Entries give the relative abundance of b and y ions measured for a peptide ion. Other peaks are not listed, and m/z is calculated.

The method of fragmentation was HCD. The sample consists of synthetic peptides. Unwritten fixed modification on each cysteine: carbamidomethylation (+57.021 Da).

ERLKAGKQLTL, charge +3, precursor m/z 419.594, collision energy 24
132.102, 0.49 (y1)
233.150, 0.24 (y2)
286.151, 0.03 (b2)
299.687, 0.08 (b5++)
365.727, 0.04 (y7++)
392.245, 0.05 (b7++)
399.235, 0.03 (b3)
456.275, 0.11 (b8++)
512.817, 0.52 (b9++)
527.330, 0.13 (b4)
563.341, 1.00 (b10++)
598.367, 0.01 (b5)
659.409, 0.06 (y6)
730.446, 0.04 (y7)
783.484, 0.01 (b7)

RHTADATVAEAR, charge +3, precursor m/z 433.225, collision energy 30
147.587, 0.02 (b2++)
175.119, 0.11 (y1)
198.111, 0.07 (b3++)
233.630, 0.04 (b4++)
246.156, 0.34 (y2)
273.156, 0.02 (y5++)
291.143, 0.45 (b5++)
294.167, 0.10 (b2)
326.662, 0.17 (b6++)
375.199, 0.21 (y3)
377.186, 0.10 (b7++)
395.215, 0.05 (b3)
446.236, 1.00 (y4)
466.252, 0.06 (b4)
545.304, 0.51 (y5)
581.279, 0.35 (b5)
646.352, 0.17 (y6)
652.316, 0.28 (b6)
717.389, 0.06 (y7)
753.364, 0.22 (b7)
832.416, 0.07 (y8)
852.432, 0.02 (b8)

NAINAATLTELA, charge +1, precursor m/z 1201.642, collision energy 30
186.087, 0.63 (b2)
299.171, 1.00 (b3)
413.214, 0.20 (b4)
484.251, 0.87 (b5)
555.289, 0.57 (b6)
656.336, 0.50 (b7)
769.420, 0.34 (b8)

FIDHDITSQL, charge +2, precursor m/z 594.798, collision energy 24
132.102, 0.46 (y1)
260.160, 0.29 (y2)
261.160, 0.11 (b2)
347.193, 0.19 (y3)
421.706, 0.29 (b7++)
448.240, 0.11 (y4)
464.722, 0.32 (y8++)
465.222, 0.25 (b8++)
513.246, 0.04 (b4)
529.251, 0.50 (b9++)
628.273, 0.20 (b5)
741.357, 0.81 (b6)
842.404, 1.00 (b7)
928.437, 0.13 (y8)
929.436, 0.53 (b8)
1057.495, 0.56 (b9)

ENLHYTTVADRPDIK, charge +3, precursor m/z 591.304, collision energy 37
147.113, 0.82 (y1)
244.093, 0.43 (b2)
260.197, 1.00 (y2)
314.692, 0.02 (y5++)
357.177, 0.05 (b3)
407.725, 0.01 (y7++)
457.259, 0.02 (y8++)
472.277, 0.06 (y4)
494.236, 0.25 (b4)
507.783, 0.04 (y9++)
558.306, 0.05 (y10++)
628.378, 0.14 (y5)
639.838, 0.08 (y11++)
650.818, 0.01 (b11++)
657.299, 0.12 (b5)
708.367, 0.12 (y12++)
743.405, 0.13 (y6)
756.857, 0.23 (b13++)
758.347, 0.05 (b6)
813.400, 0.03 (b14++)
814.442, 0.48 (y7)
859.394, 0.04 (b7)
913.510, 0.16 (y8)
958.463, 0.01 (b8)
1014.558, 0.14 (y9)
1115.605, 0.21 (y10)
1278.669, 0.11 (y11)

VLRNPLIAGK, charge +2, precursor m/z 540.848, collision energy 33
147.113, 0.62 (y1)
204.134, 1.00 (y2)
213.160, 0.05 (b2)
275.171, 0.85 (y3)
290.682, 0.42 (b5++)
347.224, 0.13 (b6++)
369.261, 0.15 (b3)
388.255, 0.22 (y4)
403.766, 0.03 (b7++)
483.304, 0.76 (b4)
501.340, 0.04 (y5)

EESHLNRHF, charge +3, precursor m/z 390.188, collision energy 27
166.086, 0.52 (y1)
287.148, 0.07 (y4++)
303.145, 0.07 (y2)
343.690, 0.38 (y5++)
412.220, 0.55 (y6++)
433.709, 0.07 (b7++)
455.736, 1.00 (y7++)
459.246, 0.07 (y3)
502.239, 0.34 (b8++)
520.257, 0.24 (y8++)
573.289, 0.34 (y4)
686.373, 0.38 (y5)

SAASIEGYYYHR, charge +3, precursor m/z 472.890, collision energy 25
159.076, 0.69 (b2)
175.119, 0.08 (y1)
230.114, 0.13 (b3)
312.178, 0.09 (y2)
317.146, 0.04 (b4)
319.656, 0.04 (y4++)
429.698, 0.15 (y6++)
475.241, 0.20 (y3)
494.220, 0.29 (y7++)
550.762, 0.28 (y8++)
594.278, 0.51 (y9++)
629.796, 1.00 (y10++)
638.305, 0.26 (y4)
665.315, 0.09 (y11++)
801.368, 0.11 (y5)
858.389, 0.53 (y6)
987.432, 0.39 (y7)
1100.516, 0.04 (y8)

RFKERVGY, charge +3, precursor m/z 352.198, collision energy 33
182.081, 0.94 (y1)
239.103, 0.29 (y2)
304.177, 0.69 (b2)
359.211, 1.00 (b5++)
408.746, 0.10 (b6++)
432.272, 0.21 (b3)
437.256, 0.47 (b7++)
494.272, 0.54 (y4)
561.314, 0.24 (b4)
623.315, 0.97 (y5)
717.415, 0.06 (b5)
751.410, 0.09 (y6)

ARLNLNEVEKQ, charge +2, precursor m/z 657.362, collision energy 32
147.076, 0.29 (y1)
228.146, 0.05 (b2)
275.171, 0.38 (y2)
341.703, 0.05 (b6++)
404.214, 0.12 (y3)
406.225, 0.13 (b7++)
568.357, 0.11 (b5)
682.399, 0.15 (b6)
811.442, 0.73 (b7)
910.510, 0.63 (b8)
1039.553, 1.00 (b9)
1167.648, 0.21 (b10)

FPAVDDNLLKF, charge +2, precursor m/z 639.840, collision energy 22
166.086, 0.10 (y1)
245.128, 0.17 (b2)
294.181, 0.31 (y2)
316.166, 0.13 (b3)
407.265, 0.06 (y3)
415.234, 0.12 (b4)
517.779, 0.03 (y9++)
520.349, 0.01 (y4)
530.261, 0.04 (b5)
557.301, 0.08 (b10++)
566.306, 1.00 (y10++)
634.392, 0.07 (y5)
645.288, 0.06 (b6)
749.419, 0.04 (y6)
759.331, 0.03 (b7)
864.446, 0.22 (y7)
872.415, 0.12 (b8)
963.515, 0.15 (y8)
985.499, 0.48 (b9)
1034.552, 0.38 (y9)
1113.594, 0.04 (b10)
1131.604, 0.07 (y10)

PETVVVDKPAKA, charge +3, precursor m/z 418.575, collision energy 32
193.624, 0.04 (y4++)
218.150, 0.35 (y2)
227.103, 0.47 (b2)
257.671, 0.09 (y5++)
289.187, 0.11 (y3)
328.150, 0.61 (b3)
364.719, 0.05 (y7++)
386.240, 1.00 (y4)
414.253, 0.10 (y8++)
427.219, 0.78 (b4)
514.335, 0.33 (y5)
526.287, 0.39 (b5)
578.832, 0.03 (y11++)
629.362, 0.45 (y6)
728.430, 0.46 (y7)
827.499, 0.31 (y8)
926.567, 0.04 (y9)

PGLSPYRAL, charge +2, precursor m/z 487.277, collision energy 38
132.102, 0.24 (y1)
155.081, 1.00 (b2)
203.139, 0.03 (y2)
268.166, 0.16 (b3)
310.182, 0.06 (y5++)
355.198, 0.07 (b4)
359.240, 0.06 (y3)
452.250, 0.01 (b5)
522.303, 0.09 (y4)
619.356, 0.81 (y5)
706.388, 0.74 (y6)
819.472, 0.27 (y7)
842.452, 0.01 (b8)
876.494, 0.94 (y8)